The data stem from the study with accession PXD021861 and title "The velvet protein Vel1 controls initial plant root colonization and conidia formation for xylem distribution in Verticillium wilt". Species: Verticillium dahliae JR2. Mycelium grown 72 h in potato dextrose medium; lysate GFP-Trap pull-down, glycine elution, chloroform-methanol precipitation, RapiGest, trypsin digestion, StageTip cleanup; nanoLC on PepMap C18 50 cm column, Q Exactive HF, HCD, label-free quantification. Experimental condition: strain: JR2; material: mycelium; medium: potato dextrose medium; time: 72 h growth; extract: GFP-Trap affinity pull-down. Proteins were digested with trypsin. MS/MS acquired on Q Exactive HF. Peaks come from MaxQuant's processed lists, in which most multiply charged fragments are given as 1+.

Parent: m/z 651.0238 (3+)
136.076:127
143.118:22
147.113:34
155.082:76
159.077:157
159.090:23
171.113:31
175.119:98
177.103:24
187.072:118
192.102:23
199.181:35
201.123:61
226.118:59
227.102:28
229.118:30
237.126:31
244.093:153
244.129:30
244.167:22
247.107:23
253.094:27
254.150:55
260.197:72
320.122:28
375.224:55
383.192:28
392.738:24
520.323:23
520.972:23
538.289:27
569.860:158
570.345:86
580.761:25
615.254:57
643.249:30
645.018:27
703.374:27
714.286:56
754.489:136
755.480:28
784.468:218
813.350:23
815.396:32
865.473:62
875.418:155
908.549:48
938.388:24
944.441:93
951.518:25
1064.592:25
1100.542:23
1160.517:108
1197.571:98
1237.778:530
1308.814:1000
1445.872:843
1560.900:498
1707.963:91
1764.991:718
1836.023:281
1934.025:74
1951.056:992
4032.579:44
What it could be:
1. DAGFDHAVVVRPGAILGTR | very high
PTMs: none
Theoretical neutral mass: 1950.0435 Da
Precursor mass error: +3.1 ppm
Explained intensity: 77%
Fragment ions: 143.118 = internal-AV-CO | 155.082 = internal-PG | 159.077 = a2 | 171.113 = internal-AV | 175.119 = y1 | 187.072 = b2 | 226.118 = internal-PGA | 244.093 = b3 | 253.094 = internal-DH | 320.122 = internal-GFD | 392.738 = y8^2 | 520.323 = y10^2 | 569.860 = y11^2 | 615.254 = a6 | 643.249 = b6 | 645.018 = precursor-H2O^3 | 714.286 = b7 | 784.468 = y8 | 813.350 = b8 | 1237.778 = y12 | 1308.814 = y13 | 1445.872 = y14 | 1560.900 = y15 | 1707.963 = y16 | 1764.991 = y17 | 1836.023 = y18 | 1951.056 = precursor